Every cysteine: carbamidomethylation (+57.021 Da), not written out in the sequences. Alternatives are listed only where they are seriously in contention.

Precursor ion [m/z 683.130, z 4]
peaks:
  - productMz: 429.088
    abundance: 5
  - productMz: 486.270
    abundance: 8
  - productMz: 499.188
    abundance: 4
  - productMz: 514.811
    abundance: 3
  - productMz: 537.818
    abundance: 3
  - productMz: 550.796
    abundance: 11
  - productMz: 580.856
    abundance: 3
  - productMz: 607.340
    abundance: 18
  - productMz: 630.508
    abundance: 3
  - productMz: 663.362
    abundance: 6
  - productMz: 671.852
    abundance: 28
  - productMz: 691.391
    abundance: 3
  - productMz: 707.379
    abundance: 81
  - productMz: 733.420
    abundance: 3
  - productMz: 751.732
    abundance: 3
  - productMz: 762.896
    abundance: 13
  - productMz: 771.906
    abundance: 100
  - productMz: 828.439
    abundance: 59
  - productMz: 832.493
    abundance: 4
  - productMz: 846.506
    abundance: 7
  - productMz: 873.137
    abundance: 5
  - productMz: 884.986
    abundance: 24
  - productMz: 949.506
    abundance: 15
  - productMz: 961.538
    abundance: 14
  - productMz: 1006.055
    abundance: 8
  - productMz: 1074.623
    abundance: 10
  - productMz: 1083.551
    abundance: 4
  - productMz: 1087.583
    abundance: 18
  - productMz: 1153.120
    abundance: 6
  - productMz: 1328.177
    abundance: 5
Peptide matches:
#1 IDAKKYIELLEAEIEELNRQVGR (0.99)
PTMs: none; Chemical formula: C120H201N33O39; Calculated monoisotopic mass: 2728.4759 Da; Backbone bonds with an ion: 11 of 22; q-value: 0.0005; Neutral mass: 2728.491 Da
Peak identities: 486.27 y8++, 550.80 y9++ +E, 607.34 y10++ +I, 671.85 y11++ +E, 707.38 y12++ +A, 771.91 y13++ +E, 828.44 y14++ +L, 884.99 y15++ +L, 949.51 y16++ +E, 1006.06 y17++ +I, 1087.58 y18++ +Y, 832.49 b7, 961.54 b8 +E, 1074.62 b9 +L, 537.82 b9++, 1083.55 y9-NH3, 762.90 y13-H2O++

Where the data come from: The sample material stems from Arabidopsis thaliana. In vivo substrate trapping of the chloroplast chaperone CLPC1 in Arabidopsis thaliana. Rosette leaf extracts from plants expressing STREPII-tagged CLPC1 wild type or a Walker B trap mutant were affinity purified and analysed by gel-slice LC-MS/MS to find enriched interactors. The sample: material: rosette leaf, StrepTactin affinity eluate. Cleaved with trypsin. The mass spectrometer used for acquisition was Q Exactive.